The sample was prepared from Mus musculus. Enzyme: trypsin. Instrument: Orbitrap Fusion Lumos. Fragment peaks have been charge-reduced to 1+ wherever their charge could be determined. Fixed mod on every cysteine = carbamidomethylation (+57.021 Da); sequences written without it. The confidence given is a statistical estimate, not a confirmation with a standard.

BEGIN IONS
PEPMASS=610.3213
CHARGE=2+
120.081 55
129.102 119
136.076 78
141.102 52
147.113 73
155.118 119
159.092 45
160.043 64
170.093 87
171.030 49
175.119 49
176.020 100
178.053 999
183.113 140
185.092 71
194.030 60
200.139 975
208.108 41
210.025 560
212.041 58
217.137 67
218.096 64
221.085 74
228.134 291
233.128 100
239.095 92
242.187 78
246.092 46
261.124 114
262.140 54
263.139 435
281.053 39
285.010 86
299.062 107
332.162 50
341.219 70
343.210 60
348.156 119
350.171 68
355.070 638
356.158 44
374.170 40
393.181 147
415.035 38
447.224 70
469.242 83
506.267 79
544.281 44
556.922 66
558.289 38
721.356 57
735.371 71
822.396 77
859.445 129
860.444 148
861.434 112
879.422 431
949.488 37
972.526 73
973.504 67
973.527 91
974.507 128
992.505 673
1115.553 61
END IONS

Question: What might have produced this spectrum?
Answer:
1. NILGTNTIMDK: 0.99

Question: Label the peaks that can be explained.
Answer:
- y1-H2O, 129.102
- y1, 147.113
- a2, 200.139
- b2, 228.134
- y2, 262.140
- b3, 341.219
- internal GTNT, 374.170
- y3, 393.181
- y4, 506.267
- y6, 721.356
- y7, 822.396
- y8, 879.422
- y9-H2O, 974.507
- y9, 992.505

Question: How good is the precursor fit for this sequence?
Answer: Error +0.2 ppm vs. calculated m/z 610.3212.

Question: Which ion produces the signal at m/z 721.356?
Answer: The ion y6 accounts for m/z 721.356: the last 6 residues (NTIMDK), charge 1+.